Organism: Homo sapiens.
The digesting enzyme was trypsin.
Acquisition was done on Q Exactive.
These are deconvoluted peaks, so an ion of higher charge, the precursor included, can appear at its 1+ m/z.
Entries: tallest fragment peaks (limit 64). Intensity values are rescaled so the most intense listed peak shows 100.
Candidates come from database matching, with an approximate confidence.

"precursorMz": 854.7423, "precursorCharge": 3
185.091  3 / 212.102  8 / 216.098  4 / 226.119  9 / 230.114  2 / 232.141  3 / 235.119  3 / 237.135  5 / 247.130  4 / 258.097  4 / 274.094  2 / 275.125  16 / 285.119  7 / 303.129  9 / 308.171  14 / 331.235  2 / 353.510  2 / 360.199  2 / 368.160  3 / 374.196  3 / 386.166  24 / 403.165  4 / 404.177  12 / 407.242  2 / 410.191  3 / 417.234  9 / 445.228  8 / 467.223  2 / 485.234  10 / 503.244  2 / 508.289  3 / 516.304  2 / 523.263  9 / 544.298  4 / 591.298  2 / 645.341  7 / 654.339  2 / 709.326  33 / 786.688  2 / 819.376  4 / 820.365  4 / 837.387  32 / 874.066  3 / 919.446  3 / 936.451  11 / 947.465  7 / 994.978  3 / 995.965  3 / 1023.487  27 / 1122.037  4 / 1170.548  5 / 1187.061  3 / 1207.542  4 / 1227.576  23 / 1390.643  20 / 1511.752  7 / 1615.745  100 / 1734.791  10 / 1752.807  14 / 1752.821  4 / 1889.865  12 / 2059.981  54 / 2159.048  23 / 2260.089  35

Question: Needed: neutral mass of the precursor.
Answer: Evaluating 3 × (m/z − 1.00728) gives 2561.205 Da.

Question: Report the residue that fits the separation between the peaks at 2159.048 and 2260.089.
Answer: The two peaks differ by 101.041; this matches threonine (T), residue mass 101.048.

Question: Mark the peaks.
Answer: 232.14 = y2 +GR, 360.20 = y3 +Q, 523.26 = y4 +Y, 709.33 = y6 +GE, 837.39 = y7 +Q, 936.45 = y8 +V, 1023.49 = y9 +S, 1170.55 = y10 +F, 1227.58 = y11 +G, 1390.64 = y12 +Y, 1615.75 = y14 +PQ, 1752.81 = y15 +H, 1889.87 = y16 +H, 994.98 = y17 2+ +V, 2059.98 = y18 +A, 2159.05 = y19 +V, 2260.09 = y20 +T, 303.13 = b3 +SSQ, 404.18 = b4 +T, 503.24 = b5 +V, 947.47 = b9, 819.38 = y7-H2O, 820.37 = y7-NH3, 410.19 = y7-H2O 2+, 1734.79 = y15-H2O, 1122.04 = y20-NH3 2+, 285.12 = b3-H2O, 386.17 = b4-H2O, 485.23 = b5-H2O, 212.10 = int. QT-H2O, 216.10 = int. SQ, 226.12 = int. PQ, 230.11 = int. QT, 235.12 = int. HP, 237.14 = int. VH, 247.13 = int. HH-CO, 275.13 = int. HH, 308.17 = int. AVH, 368.16 = int. YGF, 374.20 = int. VHH, 407.24 = int. VAVH, 445.23 = int. AVHH

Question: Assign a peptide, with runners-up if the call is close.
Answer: SSQTVAVHHPQYGFSVQGEYQGR
Reliability: 99%

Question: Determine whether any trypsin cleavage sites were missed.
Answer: Zero.

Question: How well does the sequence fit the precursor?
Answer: Theoretical m/z = 854.7422, thus error = +0.1 ppm.

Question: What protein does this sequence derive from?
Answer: Nectin-3 (NECTIN3, Q9NQS3), residues 98 to 120.